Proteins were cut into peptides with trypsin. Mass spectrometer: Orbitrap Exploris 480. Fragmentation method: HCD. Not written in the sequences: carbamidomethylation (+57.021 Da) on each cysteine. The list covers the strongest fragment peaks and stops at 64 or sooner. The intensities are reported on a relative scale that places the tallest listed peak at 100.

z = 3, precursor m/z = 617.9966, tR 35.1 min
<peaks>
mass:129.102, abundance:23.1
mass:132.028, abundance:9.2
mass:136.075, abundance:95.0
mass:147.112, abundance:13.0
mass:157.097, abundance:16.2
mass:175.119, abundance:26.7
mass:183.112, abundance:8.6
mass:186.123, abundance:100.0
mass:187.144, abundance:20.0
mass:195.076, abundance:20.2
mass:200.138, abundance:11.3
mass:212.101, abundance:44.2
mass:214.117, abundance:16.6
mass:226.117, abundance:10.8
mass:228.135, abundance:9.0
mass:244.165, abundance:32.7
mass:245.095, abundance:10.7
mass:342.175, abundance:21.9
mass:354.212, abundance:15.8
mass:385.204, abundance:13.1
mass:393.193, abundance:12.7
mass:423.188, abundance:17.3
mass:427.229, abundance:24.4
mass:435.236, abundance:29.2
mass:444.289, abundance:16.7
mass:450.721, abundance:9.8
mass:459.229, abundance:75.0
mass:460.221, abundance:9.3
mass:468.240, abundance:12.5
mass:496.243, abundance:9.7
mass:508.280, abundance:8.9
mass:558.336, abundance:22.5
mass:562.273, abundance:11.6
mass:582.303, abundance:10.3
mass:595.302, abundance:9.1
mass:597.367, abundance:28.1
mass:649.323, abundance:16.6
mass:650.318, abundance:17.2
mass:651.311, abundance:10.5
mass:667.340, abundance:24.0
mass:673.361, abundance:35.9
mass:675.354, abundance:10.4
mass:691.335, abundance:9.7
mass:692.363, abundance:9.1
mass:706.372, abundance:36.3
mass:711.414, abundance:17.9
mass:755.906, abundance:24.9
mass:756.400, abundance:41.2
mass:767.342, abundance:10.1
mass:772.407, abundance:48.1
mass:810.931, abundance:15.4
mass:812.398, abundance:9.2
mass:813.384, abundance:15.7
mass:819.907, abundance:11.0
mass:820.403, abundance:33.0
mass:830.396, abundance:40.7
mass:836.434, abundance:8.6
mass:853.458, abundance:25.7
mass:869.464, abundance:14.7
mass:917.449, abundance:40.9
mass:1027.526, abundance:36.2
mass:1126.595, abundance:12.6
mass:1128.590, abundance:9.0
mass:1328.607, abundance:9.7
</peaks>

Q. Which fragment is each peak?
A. 147.112 (y1), 244.165 (y2), 597.367 (y5), 711.414 (y6), 1027.526 (y9), 1126.595 (y10), 706.372 (y13++), 755.906 (y14++), 869.464 (y16++), 214.117 (b2), 342.175 (b3), 129.102 (y1-H2O), 810.931 (y15-H2O++), 186.123 (a2), 354.212 (internal-PQK), 385.204 (internal-VGDI)

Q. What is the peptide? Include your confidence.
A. NVQVGDIVGCVNPQKPK
Estimated confidence: very strong